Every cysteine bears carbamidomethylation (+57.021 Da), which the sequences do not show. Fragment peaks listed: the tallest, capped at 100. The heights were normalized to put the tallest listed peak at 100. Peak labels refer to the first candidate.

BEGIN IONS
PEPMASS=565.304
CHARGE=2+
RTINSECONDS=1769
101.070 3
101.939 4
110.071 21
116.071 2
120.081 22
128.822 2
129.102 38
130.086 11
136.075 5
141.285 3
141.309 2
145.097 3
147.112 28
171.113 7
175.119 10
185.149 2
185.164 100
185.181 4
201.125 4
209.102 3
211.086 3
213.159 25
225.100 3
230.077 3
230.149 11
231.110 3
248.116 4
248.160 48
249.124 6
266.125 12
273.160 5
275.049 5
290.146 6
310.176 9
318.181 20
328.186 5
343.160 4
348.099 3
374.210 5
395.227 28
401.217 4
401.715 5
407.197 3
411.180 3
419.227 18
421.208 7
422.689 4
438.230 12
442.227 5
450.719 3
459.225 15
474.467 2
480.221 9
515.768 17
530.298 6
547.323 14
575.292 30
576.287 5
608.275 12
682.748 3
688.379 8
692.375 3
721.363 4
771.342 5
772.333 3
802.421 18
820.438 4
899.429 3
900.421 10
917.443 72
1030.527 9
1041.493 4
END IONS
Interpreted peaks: imm Q (101.070); imm H (110.071); y1-H2O+ (129.102); y1-NH3+ (130.086); imm Y (136.075); y1+ (147.112); a2+ (185.164); b2+ (213.159); int. DN (230.077); int. HQ (266.125); y2+ (310.176); b3+ (328.186); int. IDN (343.160); y6++ (401.715); y3-NH3+ (421.208); y3+ (438.230); b4+ (442.227); y7-NH3++ (450.719); y7++ (459.225); int. DNIH (480.221); y8++ (515.768); y4+ (575.292); y5+ (688.379); b6+ (692.375); y6+ (802.421); b7+ (820.438); y7-H2O+ (899.429); y7-NH3+ (900.421); y7+ (917.443); y8+ (1030.527)
Best candidate: VIDNIHQYK
P(correct): 99%
Lower-ranked matches: nothing close
Formula: C51H80N14O15 | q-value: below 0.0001 | Neutral mass: 1128.593 Da | Order taken from the database: none

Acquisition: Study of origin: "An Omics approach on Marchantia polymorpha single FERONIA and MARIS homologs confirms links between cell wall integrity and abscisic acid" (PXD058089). The sample analysed here came from Marchantia polymorpha. The sample: run type: fraction series; material: thallus with rhizoids; pooled conditions: Tak-1, Tak-2, Mpfer-1, Mpmri-1; extract: strong cation exchange fractionation; fraction: SCX fraction 8. Proteolysis: trypsin. Spectra from Q Exactive Plus, fragmentation method HCD.